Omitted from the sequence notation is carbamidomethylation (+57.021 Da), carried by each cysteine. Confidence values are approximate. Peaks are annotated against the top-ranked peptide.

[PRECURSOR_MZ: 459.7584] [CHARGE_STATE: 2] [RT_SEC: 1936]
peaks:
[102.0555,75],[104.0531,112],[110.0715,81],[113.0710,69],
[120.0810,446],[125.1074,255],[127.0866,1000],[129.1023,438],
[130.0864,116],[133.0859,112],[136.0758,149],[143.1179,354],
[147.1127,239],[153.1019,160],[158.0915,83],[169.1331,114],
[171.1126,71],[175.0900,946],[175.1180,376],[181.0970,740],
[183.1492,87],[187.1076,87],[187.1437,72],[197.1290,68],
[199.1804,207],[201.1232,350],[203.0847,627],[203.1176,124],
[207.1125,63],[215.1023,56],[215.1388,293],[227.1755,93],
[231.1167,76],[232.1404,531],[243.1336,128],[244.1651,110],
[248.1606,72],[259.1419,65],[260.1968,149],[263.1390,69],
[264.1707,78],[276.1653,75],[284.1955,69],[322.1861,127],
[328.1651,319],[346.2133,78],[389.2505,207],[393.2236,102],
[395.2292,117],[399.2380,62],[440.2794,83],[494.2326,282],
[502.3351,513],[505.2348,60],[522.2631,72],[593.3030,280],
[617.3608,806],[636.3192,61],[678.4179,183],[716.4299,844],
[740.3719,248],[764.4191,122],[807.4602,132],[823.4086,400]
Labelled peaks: {"y1": 175.1180, "y2": 276.1653, "y3": 389.2505, "y4": 502.3351, "y5": 617.3608, "y6": 716.4299, "b2": 203.0847, "y1-17": 158.0915, "y2-17": 259.1419, "a2": 175.0900, "immonium M": 104.0531}
Hits: {"AMVDILTR": 0.99}
PTMs: none
Chemical formula: C39H71N11O12S
Calculated monoisotopic mass: 917.5004 Da
Share of listed intensity explained: 32%
Bonds covered: 6 of 7
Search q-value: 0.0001
Precursor neutral mass: 917.502 Da
Stretches of unproven order: A1-M2

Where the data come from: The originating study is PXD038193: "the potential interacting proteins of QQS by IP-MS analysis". The sample material stems from Arabidopsis thaliana. Experimental condition: material: anthers; time: flower stage 12-15; genotype: QQS overexpression (35S:QQS-Flag); extract: anti-FLAG immunoprecipitation. Cleavage enzyme: trypsin. Run on LTQ, fragmented with HCD.